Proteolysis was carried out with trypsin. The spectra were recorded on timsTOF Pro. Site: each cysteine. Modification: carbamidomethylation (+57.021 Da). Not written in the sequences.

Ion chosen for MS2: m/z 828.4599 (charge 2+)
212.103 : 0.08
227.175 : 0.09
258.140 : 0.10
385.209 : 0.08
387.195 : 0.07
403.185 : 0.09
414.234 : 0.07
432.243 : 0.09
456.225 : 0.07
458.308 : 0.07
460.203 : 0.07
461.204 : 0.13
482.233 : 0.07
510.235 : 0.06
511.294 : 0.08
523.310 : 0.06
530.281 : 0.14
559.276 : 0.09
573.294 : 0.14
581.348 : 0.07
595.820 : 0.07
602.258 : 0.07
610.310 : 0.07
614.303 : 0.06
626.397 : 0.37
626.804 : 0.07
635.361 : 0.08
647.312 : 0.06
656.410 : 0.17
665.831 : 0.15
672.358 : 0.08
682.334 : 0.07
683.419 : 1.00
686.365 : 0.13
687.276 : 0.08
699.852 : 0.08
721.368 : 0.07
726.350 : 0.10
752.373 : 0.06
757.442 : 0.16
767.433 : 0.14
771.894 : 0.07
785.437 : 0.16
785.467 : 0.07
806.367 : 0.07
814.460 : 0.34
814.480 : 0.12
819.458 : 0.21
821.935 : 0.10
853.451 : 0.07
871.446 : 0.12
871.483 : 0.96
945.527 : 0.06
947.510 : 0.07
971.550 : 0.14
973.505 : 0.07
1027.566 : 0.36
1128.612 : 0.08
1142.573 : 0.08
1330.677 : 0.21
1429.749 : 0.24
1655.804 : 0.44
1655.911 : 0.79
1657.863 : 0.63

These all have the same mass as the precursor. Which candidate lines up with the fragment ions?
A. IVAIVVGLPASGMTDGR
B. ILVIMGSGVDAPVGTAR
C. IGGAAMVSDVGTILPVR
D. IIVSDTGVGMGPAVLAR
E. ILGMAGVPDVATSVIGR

Chosen: D (IIVSDTGVGMGPAVLAR). Matching b and y ions: 0 for A, 4 for B, 0 for C, 14 for D and 2 for E.

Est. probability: 0.99
What each peak is:
- 683.419: y7
- 871.483: y9
- 1655.911: parent
- 626.397: y6
- 1027.566: y11
- 814.460: y8
- 1429.749: y15
- 819.458: parent-H2O++
- 1330.677: y14
- 785.437: b8
- 757.442: a8
- 665.831: y14++
- 767.433: b8-H2O
- 686.365: b7
- 403.185: internal VSDT
- 227.175: b2
- 1128.612: y12
- 973.505: b10
- 458.308: y4